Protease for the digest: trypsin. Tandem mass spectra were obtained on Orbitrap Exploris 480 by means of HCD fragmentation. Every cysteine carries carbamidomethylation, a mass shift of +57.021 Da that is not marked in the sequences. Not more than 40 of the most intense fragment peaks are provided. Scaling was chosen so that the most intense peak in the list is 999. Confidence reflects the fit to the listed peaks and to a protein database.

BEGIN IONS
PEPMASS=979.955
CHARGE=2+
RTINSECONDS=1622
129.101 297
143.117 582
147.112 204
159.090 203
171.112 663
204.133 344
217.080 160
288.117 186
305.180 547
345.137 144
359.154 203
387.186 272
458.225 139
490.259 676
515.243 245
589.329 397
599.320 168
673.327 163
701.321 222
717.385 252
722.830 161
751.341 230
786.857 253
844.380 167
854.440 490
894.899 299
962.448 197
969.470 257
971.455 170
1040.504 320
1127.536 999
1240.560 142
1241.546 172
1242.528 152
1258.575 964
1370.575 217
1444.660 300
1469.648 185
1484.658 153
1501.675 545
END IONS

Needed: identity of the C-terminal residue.
K (lysine).

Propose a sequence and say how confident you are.
AVTDAGWMSADHQVGQTGK
Confidence: 99%

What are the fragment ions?
1127.536 -> y11, 1258.575 -> y12, 490.259 -> y5, 171.112 -> b2, 143.117 -> a2, 305.180 -> y3, 1501.675 -> y14, 854.440 -> y8, 589.329 -> y6, 204.133 -> y2, 1040.504 -> y10, 1444.660 -> y13, 894.899 -> y17(2+), 129.101 -> y1-H2O, 387.186 -> b4, 969.470 -> y9, 786.857 -> y15(2+), 717.385 -> y7, 515.243 -> b6, 751.341 -> y14(2+), 701.321 -> b7, 1370.575 -> b13, 147.112 -> y1, 159.090 -> W immonium, 288.117 -> internal TDA, 1469.648 -> b14, 1241.546 -> y12-NH3, 844.380 -> y16(2+), 673.327 -> a7, 722.830 -> y13(2+), 217.080 -> internal TD, 1484.658 -> y14-NH3, 1242.528 -> b12, 345.137 -> internal TDAG, 1240.560 -> y12-H2O, 458.225 -> b5

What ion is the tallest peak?
The annotation at m/z 1127.536 is y11, which stands for the last 11 residues (SADHQVGQTGK), charge 1+.

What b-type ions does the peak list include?
b2, b4, b5, b6, b7, b12, b13 and b14.

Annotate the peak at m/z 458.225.
For m/z 458.225, the assignment is b5: the first 5 residues (AVTDA), charge 1+.